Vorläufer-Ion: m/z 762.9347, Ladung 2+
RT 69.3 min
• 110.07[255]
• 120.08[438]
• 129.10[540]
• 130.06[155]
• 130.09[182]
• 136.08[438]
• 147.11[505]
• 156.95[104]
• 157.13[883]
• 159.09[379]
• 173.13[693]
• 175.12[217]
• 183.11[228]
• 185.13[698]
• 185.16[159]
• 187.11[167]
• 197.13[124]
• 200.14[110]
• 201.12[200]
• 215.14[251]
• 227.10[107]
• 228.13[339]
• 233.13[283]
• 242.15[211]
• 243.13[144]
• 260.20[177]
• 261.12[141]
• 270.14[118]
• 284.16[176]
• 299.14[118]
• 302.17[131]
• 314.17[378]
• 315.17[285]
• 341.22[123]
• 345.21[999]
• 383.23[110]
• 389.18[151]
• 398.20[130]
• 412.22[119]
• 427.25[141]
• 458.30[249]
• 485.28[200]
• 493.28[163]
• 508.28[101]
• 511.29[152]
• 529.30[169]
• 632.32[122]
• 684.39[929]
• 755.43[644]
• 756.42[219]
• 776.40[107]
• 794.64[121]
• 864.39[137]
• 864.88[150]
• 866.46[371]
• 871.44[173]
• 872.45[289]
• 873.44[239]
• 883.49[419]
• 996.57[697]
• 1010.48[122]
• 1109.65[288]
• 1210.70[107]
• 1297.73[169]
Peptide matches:
1) GAVSTLLQAPELPTK	very high, 99%
Modifications: none; Formula: C68H117N17O22; Monoisotopic mass: 1523.8559 Da; Cleavages seen: 10 of 14; Species: Homo sapiens; Observed mass: 1523.855 Da; Residues whose order the peaks leave open: G1-V3, P10-E11, P13-T14
Peak identities: 129.10 is y1-18, 130.09 is y1-17, 147.11 is y1, 200.14 is a3, 228.13 is b3, 284.16 is STL-18 internal, 302.17 is STL internal, 315.17 is b4, 345.21 is y3, 398.20 is b5-18, 458.30 is y4, 511.29 is b6-18, 529.30 is b6, 684.39 is y6, 755.43 is y7, 866.46 is y8-17, 883.49 is y8, 996.57 is y9, 1109.65 is y10, 1210.70 is y11, 1297.73 is y12

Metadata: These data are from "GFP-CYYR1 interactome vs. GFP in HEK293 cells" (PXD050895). The sample was sourced from Homo sapiens. Conditions of this sample: strain: HEK293; material: cell lysate; extract: GFP-Trap affinity pull-down. Protease for the digest: trypsin. Note that the data were acquired on Q Exactive HF-X with HCD fragmentation.